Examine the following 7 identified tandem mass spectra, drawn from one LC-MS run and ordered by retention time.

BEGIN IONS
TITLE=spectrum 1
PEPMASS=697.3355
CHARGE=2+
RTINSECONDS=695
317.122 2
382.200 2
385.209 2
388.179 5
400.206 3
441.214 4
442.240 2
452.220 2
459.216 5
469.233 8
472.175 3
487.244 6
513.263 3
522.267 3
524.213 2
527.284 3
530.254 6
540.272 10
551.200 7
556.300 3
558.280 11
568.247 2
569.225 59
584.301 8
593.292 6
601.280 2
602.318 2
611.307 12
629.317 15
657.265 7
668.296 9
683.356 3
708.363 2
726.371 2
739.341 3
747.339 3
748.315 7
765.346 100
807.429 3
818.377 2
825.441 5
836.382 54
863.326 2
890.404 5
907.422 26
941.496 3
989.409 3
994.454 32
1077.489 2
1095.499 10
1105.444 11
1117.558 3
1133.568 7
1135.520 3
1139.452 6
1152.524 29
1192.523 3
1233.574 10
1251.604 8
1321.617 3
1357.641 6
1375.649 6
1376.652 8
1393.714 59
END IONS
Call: AAVGTSAAPVPSDNH, 0.99
Explained peaks: 382.200: b5-H2O+, 469.233: b6-H2O+, 472.175: y4+, 487.244: b6+, 540.272: b7-H2O+, 558.280: b7+, 568.247: y12-NH3++, 569.225: y5+, 611.307: b8-H2O+, 629.317: b8+, 668.296: y6+, 708.363: b9-H2O+, 726.371: b9+, 747.339: y7-H2O+, 748.315: y7-NH3+, 765.346: y7+, 807.429: b10-H2O+, 818.377: y8-H2O+, 825.441: b10+, 836.382: y8+, 890.404: y9-NH3+, 907.422: y9+, 994.454: y10+, 1077.489: y11-H2O+, 1095.499: y11+, 1152.524: y12+, 1233.574: y13-H2O+, 1251.604: y13+

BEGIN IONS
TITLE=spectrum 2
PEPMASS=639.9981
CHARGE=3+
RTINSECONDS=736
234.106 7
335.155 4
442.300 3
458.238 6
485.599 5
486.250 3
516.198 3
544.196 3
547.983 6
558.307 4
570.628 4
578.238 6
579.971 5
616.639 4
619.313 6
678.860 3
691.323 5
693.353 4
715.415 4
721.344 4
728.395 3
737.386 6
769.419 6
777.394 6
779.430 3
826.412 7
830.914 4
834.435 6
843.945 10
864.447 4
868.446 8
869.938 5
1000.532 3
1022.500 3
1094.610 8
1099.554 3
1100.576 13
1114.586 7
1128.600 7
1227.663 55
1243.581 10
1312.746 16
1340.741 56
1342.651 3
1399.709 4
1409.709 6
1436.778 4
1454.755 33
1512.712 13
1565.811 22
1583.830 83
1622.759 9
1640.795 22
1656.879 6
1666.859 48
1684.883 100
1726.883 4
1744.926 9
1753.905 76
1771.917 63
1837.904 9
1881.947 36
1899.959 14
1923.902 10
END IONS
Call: IKTVETRDGQVINETSQ, 0.99
Explained peaks: 234.106: y2+, 335.155: y3+, 442.300: b4+, 578.238: y5+, 691.323: y6+, 834.435: b15-NH3++, 1000.532: b9+, 1128.600: b10+, 1227.663: b11+, 1312.746: a12+, 1340.741: b12+, 1436.778: b13-H2O+, 1565.811: b14-H2O+, 1583.830: b14+, 1656.879: a15+, 1666.859: b15-H2O+, 1684.883: b15+, 1753.905: b16-H2O+, 1771.917: b16+

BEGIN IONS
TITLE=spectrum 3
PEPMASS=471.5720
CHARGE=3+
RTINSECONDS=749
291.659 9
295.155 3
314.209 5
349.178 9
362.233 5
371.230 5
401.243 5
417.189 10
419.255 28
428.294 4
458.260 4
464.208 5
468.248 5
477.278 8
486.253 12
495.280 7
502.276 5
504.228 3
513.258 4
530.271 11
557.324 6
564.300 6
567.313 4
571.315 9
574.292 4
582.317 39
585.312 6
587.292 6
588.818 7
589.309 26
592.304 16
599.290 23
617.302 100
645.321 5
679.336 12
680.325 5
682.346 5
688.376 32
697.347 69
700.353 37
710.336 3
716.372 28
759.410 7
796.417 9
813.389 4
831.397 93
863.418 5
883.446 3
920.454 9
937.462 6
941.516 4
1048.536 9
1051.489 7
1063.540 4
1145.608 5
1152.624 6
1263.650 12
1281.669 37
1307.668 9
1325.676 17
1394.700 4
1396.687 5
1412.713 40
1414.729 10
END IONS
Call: MERLSVDYGKKS, 0.99
Explained peaks: 349.178: y6++, 362.233: y3+, 401.243: y4-H2O+, 417.189: b3+, 419.255: y4+, 464.208: internal-DYGK, 477.278: internal-YGKK, 502.276: a4+, 530.271: b4+, 582.317: y5+, 589.309: a5+, 599.290: b5-H2O+, 617.302: b5+, 679.336: y6-H2O+, 680.325: y6-NH3+, 688.376: a6+, 697.347: y6+, 716.372: b6+, 796.417: y7+, 813.389: b7-H2O+, 831.397: b7+, 883.446: y8+, 1051.489: b9+, 1152.624: y10+, 1263.650: y11-H2O+, 1281.669: y11+, 1307.668: b11+, 1412.713: precursor+

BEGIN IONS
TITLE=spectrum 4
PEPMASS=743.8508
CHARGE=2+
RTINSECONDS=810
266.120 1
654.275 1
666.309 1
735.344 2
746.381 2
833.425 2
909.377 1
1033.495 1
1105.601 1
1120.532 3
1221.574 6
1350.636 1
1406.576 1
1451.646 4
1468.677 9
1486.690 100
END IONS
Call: HQTSAESWGTGRAV, 0.90
Explained peaks: 266.120: b2+, 654.275: b6+, 666.309: y13-H2O++, 735.344: precursor-NH3++, 746.381: y7+, 833.425: y8+, 909.377: b8-H2O+, 1033.495: y10+, 1120.532: y11+, 1221.574: y12+, 1486.690: precursor+

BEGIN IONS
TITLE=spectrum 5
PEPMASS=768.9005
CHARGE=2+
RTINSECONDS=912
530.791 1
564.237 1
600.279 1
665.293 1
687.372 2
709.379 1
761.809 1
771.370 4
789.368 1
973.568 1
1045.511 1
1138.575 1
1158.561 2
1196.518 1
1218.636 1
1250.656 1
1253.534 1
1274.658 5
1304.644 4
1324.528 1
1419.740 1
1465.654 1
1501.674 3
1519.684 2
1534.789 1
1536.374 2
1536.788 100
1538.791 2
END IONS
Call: YVGDEAQSKRGILT, 0.90
Explained peaks: 564.237: b5+, 687.372: y13++, 709.379: b13++, 973.568: y9+, 1274.658: y12+, 1304.644: b12+, 1536.788: precursor+

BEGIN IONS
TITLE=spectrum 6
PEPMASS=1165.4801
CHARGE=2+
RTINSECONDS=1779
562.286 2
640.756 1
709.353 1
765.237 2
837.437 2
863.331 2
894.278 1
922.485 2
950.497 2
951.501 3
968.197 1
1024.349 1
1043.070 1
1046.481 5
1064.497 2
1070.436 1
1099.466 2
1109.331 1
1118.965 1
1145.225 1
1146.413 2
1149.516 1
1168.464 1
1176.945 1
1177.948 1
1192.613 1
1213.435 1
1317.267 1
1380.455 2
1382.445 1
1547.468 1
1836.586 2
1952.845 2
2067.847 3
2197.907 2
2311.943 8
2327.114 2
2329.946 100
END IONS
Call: ELRYFQINQDEEEEEDED, 0.90
Explained peaks: 562.286: b4+, 709.353: b5+, 765.237: y6+, 837.437: b6+, 894.278: y7+, 950.497: b7+, 1192.613: b9+, 1380.455: y11+, 1952.845: b15+, 2067.847: b16+, 2329.946: precursor+

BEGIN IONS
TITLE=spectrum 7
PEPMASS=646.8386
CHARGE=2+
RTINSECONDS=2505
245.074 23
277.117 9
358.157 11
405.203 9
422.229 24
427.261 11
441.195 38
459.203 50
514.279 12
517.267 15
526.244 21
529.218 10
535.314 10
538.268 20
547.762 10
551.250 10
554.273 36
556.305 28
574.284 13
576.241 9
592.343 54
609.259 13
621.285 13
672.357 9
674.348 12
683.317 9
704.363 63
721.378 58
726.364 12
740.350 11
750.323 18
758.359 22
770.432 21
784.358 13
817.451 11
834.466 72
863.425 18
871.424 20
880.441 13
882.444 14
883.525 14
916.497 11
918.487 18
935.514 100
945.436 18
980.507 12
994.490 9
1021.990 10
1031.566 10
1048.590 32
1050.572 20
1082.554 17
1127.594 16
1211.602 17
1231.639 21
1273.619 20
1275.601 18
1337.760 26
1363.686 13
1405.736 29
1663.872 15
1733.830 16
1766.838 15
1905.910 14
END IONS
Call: DELTLEGIKQF, 0.99
Explained peaks: 245.074: b2+, 277.117: y2-NH3+, 358.157: b3+, 405.203: y3-NH3+, 422.229: y3+, 427.261: internal-GIKQ, 441.195: b4-H2O+, 459.203: b4+, 535.314: y4+, 554.273: b5-H2O+, 592.343: y5+, 683.317: b6-H2O+, 704.363: y6-NH3+, 721.378: y6+, 740.350: b7-H2O+, 758.359: b7+, 817.451: y7-NH3+, 834.466: y7+, 871.424: b8+, 918.487: y8-NH3+, 935.514: y8+, 1031.566: y9-NH3+, 1048.590: y9+, 1127.594: b10+

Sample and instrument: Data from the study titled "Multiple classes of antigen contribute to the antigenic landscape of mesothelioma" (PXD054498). This sample is of Homo sapiens origin. The sample: material: pleural effusion cells; clinical group: epithelioid malignant pleural mesothelioma; extract: HLA class I peptides (W6/32 immunoprecipitation). Digestion enzyme: none used. Spectra from Bruker Daltonics timsTOF series.